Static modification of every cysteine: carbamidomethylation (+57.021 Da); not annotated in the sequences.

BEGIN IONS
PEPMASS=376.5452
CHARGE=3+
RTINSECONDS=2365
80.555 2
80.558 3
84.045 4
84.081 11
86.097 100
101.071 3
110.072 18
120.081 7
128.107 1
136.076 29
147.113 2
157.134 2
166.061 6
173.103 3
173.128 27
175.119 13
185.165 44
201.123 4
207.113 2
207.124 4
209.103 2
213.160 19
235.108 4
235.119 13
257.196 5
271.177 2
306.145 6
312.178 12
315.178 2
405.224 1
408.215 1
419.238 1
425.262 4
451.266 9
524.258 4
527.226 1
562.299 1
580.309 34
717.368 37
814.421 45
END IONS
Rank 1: LSIPHEYIR (very high)
Modifications: none
Chemical formula: C52H82N14O14
Calculated mass: 1126.6135 Da
Bond coverage: 6 of 8
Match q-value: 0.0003
Measured neutral mass: 1126.614 Da
Marked peaks:
imm(L/I)	86.097
y6	814.421
y5	717.368
y4	580.309
imm(Y)	136.076
a2	173.128
imm(H)	110.072
internal PH	235.119
y1	175.119
y3	451.266
b2	201.123
imm(E-H2O)	84.045
internal PH-CO	207.124
y2-NH3	271.177
y4-H2O	562.299
internal PHEY	527.226

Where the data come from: In terms of species, the sample is from Schistosoma mansoni. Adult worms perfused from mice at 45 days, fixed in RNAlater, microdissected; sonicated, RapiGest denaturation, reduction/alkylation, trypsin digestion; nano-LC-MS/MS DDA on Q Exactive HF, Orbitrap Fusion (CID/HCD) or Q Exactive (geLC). Sample conditions: material: esophageal fragment; time: adult, 45 days after mouse infection. enzyme=trypsin.